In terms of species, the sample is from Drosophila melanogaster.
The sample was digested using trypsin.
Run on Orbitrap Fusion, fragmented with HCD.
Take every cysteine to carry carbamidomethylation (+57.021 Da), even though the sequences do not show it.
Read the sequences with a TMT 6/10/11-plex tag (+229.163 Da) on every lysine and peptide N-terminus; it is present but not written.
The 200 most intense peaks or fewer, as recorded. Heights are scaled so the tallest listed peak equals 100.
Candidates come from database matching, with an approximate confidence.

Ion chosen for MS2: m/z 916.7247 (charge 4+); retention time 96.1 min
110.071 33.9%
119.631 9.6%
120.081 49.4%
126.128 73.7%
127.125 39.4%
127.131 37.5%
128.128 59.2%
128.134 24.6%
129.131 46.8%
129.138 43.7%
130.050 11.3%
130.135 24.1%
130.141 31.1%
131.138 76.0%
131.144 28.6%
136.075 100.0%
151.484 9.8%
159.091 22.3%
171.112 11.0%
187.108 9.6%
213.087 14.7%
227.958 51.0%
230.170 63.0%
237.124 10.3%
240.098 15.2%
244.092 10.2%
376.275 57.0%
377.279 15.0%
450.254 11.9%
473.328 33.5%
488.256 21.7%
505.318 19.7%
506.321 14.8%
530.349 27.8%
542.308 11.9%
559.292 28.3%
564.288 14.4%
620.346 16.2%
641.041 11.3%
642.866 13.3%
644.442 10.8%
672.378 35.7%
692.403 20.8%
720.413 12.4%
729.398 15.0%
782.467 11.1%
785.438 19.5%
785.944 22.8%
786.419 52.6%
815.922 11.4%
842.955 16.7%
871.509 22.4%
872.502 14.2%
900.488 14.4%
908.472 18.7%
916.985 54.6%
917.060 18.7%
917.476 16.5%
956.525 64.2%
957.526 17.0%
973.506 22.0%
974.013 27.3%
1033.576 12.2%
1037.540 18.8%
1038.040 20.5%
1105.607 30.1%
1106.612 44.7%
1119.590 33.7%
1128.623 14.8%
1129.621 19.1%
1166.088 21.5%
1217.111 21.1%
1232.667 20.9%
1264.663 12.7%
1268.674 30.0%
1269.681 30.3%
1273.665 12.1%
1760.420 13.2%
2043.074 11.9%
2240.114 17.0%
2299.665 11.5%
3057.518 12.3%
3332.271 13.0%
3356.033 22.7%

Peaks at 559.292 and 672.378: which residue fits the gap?
Spacing 113.086 -> leucine or isoleucine (L/I), residue mass 113.084.

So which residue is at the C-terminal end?
K, lysine.

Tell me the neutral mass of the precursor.
From (m/z − 1.00728) × 4 we get 3662.870 Da.

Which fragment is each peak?
376.275 -> y1, 473.328 -> y2, 530.349 -> y3, 1128.623 -> y8, 642.866 -> y9^2+, 692.403 -> y10^2+, 785.438 -> y11^2+, 842.955 -> y12^2+, 973.506 -> y14^2+, 1037.540 -> y15^2+, 1166.088 -> y17^2+, 488.256 -> b2, 559.292 -> b3, 672.378 -> b4, 786.419 -> b5, 956.525 -> b7, 1119.590 -> b8, 1232.667 -> b9, 171.112 -> internal LG, 120.081 -> Imm-F, 136.075 -> Imm-Y, 159.091 -> Imm-W, 230.170 -> whole tag, 126.128 -> reporter, 127.125 -> reporter, 127.131 -> reporter, 128.128 -> reporter, 128.134 -> reporter, 129.131 -> reporter, 129.138 -> reporter, 130.135 -> reporter, 130.141 -> reporter, 131.138 -> reporter, 131.144 -> reporter, 377.279 -> y1 13C, 785.944 -> y11^2+ 13C, 957.526 -> b7 13C, 974.013 -> y14^2+ 13C, 1038.040 -> y15^2+ 13C, 1129.621 -> y8 13C

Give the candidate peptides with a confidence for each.
EEAINLGYLTEQQFNDWVRPEQMLGPK
Confidence in the match: 99%

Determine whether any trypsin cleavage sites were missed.
Zero.

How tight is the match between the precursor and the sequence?
Compared with the calculated m/z (916.7275), the error amounts to -3.0 ppm.

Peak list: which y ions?
y1, y2, y3, y8, y9, y10, y11, y12, y14, y15 and y17.

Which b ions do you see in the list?
b2, b3, b4, b5, b7, b8 and b9.